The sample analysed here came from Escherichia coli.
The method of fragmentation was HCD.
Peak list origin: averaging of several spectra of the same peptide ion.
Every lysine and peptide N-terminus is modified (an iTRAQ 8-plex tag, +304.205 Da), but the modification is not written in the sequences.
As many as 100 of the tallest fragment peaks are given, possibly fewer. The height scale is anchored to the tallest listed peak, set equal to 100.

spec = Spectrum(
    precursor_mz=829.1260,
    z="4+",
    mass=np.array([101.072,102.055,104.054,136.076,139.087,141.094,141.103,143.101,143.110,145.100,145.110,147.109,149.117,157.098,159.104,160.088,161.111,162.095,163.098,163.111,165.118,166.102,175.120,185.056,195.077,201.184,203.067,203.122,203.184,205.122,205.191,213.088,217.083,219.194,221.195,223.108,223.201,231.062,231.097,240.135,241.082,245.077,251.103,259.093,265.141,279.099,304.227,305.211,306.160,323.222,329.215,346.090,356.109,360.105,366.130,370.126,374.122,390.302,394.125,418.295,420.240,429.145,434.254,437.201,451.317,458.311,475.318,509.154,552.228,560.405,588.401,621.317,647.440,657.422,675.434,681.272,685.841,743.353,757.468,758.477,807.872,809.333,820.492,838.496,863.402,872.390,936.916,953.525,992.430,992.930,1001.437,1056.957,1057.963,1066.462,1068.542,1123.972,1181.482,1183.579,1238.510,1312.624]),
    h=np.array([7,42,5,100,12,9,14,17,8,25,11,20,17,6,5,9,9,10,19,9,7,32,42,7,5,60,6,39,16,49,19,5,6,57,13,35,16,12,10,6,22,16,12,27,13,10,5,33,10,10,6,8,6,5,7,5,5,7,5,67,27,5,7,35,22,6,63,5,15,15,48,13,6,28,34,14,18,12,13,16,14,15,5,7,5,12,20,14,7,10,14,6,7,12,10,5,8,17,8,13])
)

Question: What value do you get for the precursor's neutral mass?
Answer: That works out to 3312.475 Da: (m/z − 1.00728) × 4.

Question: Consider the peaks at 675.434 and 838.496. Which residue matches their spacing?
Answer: The step is 163.062; tyrosine (Y) has residue mass 163.063 and matches it.

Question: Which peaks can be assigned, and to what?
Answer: 101.072 Imm-Q, 102.055 Imm-E, 104.054 Imm-M, 136.076 Imm-Y, 175.120 y_1, 203.067 internal DD-CO, 217.083 internal DE-CO, 223.108 internal SY-CO, 231.062 internal DD, 231.097 internal EE-CO, 241.082 internal EE-H2O, 245.077 internal DE, 251.103 internal SY, 259.093 internal EE, 279.099 internal YD, 305.211 tag ion, 306.160 y_2, 346.090 internal DDD, 356.109 internal DEE-H2O, 360.105 internal DDE, 366.130 internal SYD, 374.122 internal DEE, 390.302 a_1, 394.125 internal YDD, 418.295 b_1, 437.201 y_3, 475.318 b_2, 509.154 internal YDDD, 552.228 y_4, 560.405 a_3, 588.401 b_3, 621.317 y_7^2, 647.440 a_4, 657.422 b_4-H2O, 675.434 b_4, 681.272 y_5, 685.841 y_8^2, 743.353 y_9^2, 807.872 y_10^2, 809.333 y_6, 820.492 b_5-H2O, 838.496 b_5, 872.390 y_11^2, 936.916 y_12^2, 953.525 b_6, 992.430 y_13-H2O^2, 992.930 y_13-NH3^2, 1001.437 y_13^2, 1056.957 y_14-H2O^2, 1068.542 b_7, 1183.579 b_8, 1238.510 y_17^2, 1312.624 b_9

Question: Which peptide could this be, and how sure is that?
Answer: LGLSYDDDEEEEEDEKQEDMMR [99%]

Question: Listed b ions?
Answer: b1, b2, b3, b4, b5, b6, b7, b8 and b9.

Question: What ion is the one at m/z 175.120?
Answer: m/z: 175.120 | Ion: y_1 | Description: the last residue (R), charge 1+

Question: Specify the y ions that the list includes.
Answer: y1, y2, y3, y4, y5, y6, y7, y8, y9, y10, y11, y12, y13 and y17.